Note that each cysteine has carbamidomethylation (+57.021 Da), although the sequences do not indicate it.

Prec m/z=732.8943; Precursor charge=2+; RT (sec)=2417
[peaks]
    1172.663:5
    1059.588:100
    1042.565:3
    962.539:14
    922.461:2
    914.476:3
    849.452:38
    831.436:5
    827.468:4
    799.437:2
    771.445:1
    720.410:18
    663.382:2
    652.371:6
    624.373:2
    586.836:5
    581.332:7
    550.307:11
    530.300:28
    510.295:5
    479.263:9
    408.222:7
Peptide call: EYLPIEGLAAFNK
Confidence: 99%
Modifications: none; Monoisotopic mass: 1463.7660 Da; Precursor error: +5.5 ppm; Share of listed intensity explained: 93%; Measured neutral mass: 1463.774 Da; Residues whose order the peaks leave open: E1-Y2, F11-K13
Labelled peaks: {"y3": 408.222, "y4": 479.263, "int(PIEGL)": 510.295, "y10(2+)": 530.300, "y5": 550.307, "int(PIEGLA)": 581.332, "y11(2+)": 586.836, "y6": 663.382, "y7": 720.410, "y8-18": 831.436, "y8": 849.452, "y9": 962.539, "y10-17": 1042.565, "y10": 1059.588, "y11": 1172.663}

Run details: Material from Arabidopsis thaliana was analysed. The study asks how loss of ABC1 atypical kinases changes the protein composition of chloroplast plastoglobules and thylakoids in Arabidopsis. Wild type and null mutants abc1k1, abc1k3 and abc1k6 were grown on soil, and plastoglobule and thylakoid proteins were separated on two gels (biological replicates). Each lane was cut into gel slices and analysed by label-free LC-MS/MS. Conditions of this sample: strain: Col-0; time: 2.5 weeks growth; medium: soil, 16 hour photoperiod. For digestion, trypsin was used. The spectra were recorded on Q Exactive.